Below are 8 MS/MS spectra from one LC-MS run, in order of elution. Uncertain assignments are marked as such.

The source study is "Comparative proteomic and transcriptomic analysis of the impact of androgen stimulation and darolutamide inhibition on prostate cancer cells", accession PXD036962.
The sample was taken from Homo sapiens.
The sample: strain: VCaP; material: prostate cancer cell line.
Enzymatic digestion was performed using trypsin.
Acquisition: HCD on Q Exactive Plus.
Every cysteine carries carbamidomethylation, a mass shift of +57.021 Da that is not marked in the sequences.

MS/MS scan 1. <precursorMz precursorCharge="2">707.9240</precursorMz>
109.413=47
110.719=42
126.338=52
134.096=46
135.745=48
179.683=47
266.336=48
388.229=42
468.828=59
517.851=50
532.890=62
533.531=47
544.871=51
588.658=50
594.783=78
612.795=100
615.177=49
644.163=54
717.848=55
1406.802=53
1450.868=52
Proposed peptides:
#1 HVTYVVAKKGVGR picked at isotope +1 [0.60]
Fragment matches: 388.229 y4

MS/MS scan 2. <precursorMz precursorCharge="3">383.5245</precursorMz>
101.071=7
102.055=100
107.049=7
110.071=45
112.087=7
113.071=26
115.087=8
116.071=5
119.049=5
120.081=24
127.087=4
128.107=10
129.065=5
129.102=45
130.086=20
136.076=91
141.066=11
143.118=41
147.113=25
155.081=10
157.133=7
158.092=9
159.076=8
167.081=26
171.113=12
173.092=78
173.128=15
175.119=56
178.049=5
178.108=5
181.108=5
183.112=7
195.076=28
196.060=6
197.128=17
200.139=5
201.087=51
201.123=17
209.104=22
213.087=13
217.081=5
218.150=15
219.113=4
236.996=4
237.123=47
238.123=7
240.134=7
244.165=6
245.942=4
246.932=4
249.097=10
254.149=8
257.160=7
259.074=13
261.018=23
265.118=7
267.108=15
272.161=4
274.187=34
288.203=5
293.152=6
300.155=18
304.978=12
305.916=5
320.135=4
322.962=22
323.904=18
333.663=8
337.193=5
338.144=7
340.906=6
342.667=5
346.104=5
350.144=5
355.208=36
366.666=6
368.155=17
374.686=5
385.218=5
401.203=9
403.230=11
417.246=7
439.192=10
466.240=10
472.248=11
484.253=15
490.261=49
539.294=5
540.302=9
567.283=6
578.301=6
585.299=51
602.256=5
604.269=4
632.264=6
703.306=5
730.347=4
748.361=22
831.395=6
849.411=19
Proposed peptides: not identified

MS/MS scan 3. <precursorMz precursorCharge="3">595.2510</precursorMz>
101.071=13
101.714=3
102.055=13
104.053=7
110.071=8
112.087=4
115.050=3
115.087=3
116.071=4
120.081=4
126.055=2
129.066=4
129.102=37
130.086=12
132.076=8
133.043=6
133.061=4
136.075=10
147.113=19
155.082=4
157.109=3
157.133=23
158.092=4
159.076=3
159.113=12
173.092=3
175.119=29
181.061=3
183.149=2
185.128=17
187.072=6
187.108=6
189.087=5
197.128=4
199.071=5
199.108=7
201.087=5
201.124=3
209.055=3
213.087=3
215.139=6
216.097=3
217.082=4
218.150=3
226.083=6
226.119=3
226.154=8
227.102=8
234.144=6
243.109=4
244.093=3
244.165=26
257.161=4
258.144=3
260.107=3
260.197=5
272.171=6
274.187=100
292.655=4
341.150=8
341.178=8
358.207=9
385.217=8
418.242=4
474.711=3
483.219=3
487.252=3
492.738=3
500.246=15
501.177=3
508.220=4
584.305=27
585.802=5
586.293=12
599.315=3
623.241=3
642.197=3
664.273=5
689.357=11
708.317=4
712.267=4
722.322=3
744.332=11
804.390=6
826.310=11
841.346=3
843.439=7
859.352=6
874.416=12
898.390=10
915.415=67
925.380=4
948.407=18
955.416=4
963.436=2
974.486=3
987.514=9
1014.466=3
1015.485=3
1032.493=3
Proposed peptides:
#1 IAAESSENVDCPENPK plus an aluminium ion in place of three protons (+23.958 Da), site not determined [0.90]
Fragment matches: 102.055 imm. E | 129.102 y1-H2O | 130.086 y1-NH3 | 133.043 imm. C(cam) | 147.113 y1 | 157.133 a2 | 185.128 b2 | 226.154 y2-H2O | 244.165 y2 | 292.655 y5 2+ | 341.178 y3-NH3 | 358.207 y3 | 487.252 y4 | 501.177 internal CPEN | 584.305 y5 | 712.267 b7 | 744.332 y6 | 826.310 b8 | 841.346 y7-H2O | 859.352 y7 | 925.380 b9

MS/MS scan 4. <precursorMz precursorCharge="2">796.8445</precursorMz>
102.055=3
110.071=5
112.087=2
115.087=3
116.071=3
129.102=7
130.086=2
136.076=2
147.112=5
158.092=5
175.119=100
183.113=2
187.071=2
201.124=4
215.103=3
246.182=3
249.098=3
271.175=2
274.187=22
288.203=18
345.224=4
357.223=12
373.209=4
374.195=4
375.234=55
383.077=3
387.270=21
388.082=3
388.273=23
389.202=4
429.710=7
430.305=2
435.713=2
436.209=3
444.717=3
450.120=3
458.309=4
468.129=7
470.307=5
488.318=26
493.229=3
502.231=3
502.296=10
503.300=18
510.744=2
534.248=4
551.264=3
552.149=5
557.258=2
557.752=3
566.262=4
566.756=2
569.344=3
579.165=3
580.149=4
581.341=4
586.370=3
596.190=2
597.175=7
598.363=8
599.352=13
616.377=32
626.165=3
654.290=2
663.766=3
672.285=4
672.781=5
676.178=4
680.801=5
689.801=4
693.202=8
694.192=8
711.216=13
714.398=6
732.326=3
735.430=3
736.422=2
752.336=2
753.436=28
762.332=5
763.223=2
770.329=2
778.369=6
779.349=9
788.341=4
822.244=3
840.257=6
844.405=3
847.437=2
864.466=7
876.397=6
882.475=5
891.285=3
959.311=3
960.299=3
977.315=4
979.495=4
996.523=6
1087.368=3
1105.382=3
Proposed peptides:
#1 VDNDENEHQLSLR plus an aluminium ion in place of three protons (+23.958 Da), site not determined [0.90]
Fragment matches: 102.055 imm. E | 110.071 imm. H | 112.087 imm. R-NH3 | 158.092 y1-NH3 | 175.119 y1 | 183.113 internal LS-H2O | 201.124 internal LS | 215.103 b2 | 271.175 y2-NH3 | 288.203 y2 | 357.223 y3-H2O | 375.234 y3 | 383.077 internal ND(al)E | 450.120 b4-H2O | 468.129 b4 | 470.307 y4-H2O | 488.318 y4 | 579.165 b5-H2O | 580.149 b5-NH3 | 597.175 b5 | 598.363 y5-H2O | 599.352 y5-NH3 | 616.377 y5 | 680.801 y11-H2O 2+ | 689.801 y11 2+ | 693.202 b6-H2O | 694.192 b6-NH3 | 711.216 b6 | 735.430 y6-H2O | 753.436 y6 | 788.341 parent-NH3 2+ | 822.244 b7-H2O | 840.257 b7 | 864.466 y7-H2O | 882.475 y7 | 959.311 b8-H2O | 960.299 b8-NH3 | 977.315 b8 | 979.495 y8-NH3 | 996.523 y8 | 1087.368 b9-H2O | 1105.382 b9

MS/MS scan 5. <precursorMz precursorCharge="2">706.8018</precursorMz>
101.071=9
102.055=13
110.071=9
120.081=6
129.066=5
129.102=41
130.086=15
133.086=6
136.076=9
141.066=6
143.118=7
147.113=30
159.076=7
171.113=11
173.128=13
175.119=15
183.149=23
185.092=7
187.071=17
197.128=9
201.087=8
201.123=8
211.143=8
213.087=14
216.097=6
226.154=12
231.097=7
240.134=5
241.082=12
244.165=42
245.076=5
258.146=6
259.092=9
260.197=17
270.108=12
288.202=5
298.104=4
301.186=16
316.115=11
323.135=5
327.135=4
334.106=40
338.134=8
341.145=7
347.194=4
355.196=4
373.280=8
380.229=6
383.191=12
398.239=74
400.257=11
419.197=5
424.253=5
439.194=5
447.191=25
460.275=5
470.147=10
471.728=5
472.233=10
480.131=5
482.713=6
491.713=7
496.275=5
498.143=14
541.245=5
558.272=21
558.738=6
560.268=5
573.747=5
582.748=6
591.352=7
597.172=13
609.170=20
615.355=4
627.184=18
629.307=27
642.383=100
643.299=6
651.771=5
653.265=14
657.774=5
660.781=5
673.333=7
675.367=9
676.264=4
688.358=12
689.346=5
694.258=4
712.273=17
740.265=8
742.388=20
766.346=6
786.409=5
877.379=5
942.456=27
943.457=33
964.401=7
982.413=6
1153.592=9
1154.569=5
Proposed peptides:
#1 ADEASELACPTPK with an aluminium ion in place of three protons (+23.958 Da); the site is not settled [0.90]
Fragment matches: 102.055 imm. E | 129.102 y1-H2O | 130.086 y1-NH3 | 147.113 y1 | 159.076 a2 | 187.071 b2 | 226.154 y2-H2O | 244.165 y2 | 424.253 y4-H2O | 470.147 a5 | 480.131 b5-H2O | 498.143 b5 | 609.170 b6-H2O | 627.184 b6 | 673.333 y6 | 712.273 a7 | 740.265 b7 | 786.409 y7

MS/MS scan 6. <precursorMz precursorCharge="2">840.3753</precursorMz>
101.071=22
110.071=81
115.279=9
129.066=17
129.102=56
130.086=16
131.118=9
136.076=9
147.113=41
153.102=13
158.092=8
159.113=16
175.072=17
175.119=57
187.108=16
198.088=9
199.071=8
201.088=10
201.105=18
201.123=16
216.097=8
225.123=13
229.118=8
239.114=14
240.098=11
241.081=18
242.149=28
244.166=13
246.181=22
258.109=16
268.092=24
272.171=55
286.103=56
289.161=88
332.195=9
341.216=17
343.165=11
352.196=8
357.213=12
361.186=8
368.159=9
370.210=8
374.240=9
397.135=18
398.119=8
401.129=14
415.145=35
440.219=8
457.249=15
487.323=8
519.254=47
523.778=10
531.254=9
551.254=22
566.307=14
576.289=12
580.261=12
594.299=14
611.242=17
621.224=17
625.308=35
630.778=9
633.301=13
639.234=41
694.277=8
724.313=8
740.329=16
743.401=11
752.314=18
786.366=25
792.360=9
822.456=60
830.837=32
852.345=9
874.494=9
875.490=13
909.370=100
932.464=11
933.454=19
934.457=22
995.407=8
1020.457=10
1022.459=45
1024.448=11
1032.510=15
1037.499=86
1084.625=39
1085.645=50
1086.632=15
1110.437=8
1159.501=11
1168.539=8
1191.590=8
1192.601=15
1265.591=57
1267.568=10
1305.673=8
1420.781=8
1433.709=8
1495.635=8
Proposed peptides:
#1 (fo)-EQEPMPTVDSHEPR [0.65]
Fragment matches: 101.071 imm. Q | 110.071 imm. H | 158.092 y1-NH3 | 175.119 y1 | 258.109 a2 | 268.092 b2-H2O | 272.171 y2 | 286.103 b2 | 397.135 b3-H2O | 398.119 b3-NH3 | 415.145 b3 | 519.254 y9 2+ | 625.308 y5 | 633.301 y11 2+ | 740.329 y6 | 1037.499 y9 | 1168.539 y10 | 1265.591 y11

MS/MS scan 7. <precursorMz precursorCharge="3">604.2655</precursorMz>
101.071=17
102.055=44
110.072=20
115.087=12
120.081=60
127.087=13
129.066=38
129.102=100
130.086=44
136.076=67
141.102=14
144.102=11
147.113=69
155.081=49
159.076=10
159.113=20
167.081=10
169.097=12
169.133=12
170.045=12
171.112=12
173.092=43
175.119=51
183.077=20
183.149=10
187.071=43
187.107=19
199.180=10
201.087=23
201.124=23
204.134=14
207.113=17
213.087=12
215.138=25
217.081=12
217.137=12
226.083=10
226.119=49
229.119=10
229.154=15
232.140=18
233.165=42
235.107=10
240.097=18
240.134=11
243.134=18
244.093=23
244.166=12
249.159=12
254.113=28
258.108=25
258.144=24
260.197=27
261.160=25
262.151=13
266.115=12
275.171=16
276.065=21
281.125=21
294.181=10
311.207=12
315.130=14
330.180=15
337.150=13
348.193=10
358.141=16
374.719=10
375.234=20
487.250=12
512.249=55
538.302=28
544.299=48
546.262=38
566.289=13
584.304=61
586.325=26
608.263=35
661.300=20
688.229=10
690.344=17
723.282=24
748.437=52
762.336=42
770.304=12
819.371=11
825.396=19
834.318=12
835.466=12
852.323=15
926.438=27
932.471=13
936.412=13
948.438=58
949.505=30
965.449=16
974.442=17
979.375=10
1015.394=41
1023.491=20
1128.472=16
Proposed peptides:
#1 EAAGEGPALYEDPPDQK plus an aluminium ion in place of three protons (+23.958 Da), site not determined [0.90]
Fragment matches: 101.071 imm. Q | 102.055 a1 | 129.102 y1-H2O | 130.086 y1-NH3 | 136.076 imm. Y | 147.113 y1 | 173.092 a2 | 183.077 b2-H2O | 201.087 b2 | 226.083 internal GEG-H2O | 226.119 internal GPA | 240.097 internal AGE-H2O | 244.093 internal GEG | 254.113 b3-H2O | 258.108 internal AGE | 258.144 y2-NH3 | 275.171 y2 | 315.130 internal AGEG | 348.193 internal ALY | 487.250 y4 | 566.289 y5-H2O | 584.304 y5 | 723.282 y6 | 834.318 y7-H2O | 852.323 y7 | 1015.394 y8 | 1128.472 y9

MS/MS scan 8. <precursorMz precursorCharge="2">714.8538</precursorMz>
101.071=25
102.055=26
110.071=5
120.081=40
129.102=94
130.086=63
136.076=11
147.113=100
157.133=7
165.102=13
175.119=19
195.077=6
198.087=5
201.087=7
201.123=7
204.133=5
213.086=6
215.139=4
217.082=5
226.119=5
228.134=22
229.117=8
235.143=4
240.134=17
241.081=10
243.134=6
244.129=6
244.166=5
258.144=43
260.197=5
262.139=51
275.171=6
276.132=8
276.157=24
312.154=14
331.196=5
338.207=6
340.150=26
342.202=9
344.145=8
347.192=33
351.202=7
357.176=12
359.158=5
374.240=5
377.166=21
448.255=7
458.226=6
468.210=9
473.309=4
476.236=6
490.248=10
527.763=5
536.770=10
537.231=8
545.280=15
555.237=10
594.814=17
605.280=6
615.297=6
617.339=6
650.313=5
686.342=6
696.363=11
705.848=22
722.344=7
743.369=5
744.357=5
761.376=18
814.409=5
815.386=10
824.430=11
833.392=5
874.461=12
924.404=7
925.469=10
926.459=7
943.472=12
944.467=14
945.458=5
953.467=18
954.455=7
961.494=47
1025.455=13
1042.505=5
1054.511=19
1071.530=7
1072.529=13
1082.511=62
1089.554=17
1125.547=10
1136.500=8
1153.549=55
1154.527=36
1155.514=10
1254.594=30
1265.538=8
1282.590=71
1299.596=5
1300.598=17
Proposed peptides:
#1 EE(-h2o)VQSLREEAEK [0.45]
#2 E(-h2o)EVQSLREEAEK [0.45]
Fragment matches for the first candidate: 101.071 imm. Q | 102.055 a1 | 129.102 y1-H2O | 130.086 y1-NH3 | 147.113 y1 | 201.087 internal EA | 201.123 internal SL | 213.086 a2 | 228.134 internal VQ | 241.081 b2 | 258.144 y2-H2O | 276.157 y2 | 312.154 a3 | 340.150 b3 | 347.192 y3 | 458.226 y4-H2O | 468.210 b4 | 476.236 y4 | 536.770 y9-NH3 2+ | 537.231 b5-H2O | 545.280 y9 2+ | 555.237 b5 | 594.814 y10 2+ | 605.280 y5 | 650.313 b6-H2O | 705.848 parent-H2O 2+ | 743.369 y6-H2O | 744.357 y6-NH3 | 761.376 y6 | 824.430 b7 | 874.461 y7 | 925.469 a8 | 944.467 y8-NH3 | 953.467 b8 | 961.494 y8 | 1054.511 a9 | 1072.529 y9-NH3 | 1082.511 b9 | 1089.554 y9 | 1125.547 a10 | 1153.549 b10 | 1254.594 a11 | 1282.590 b11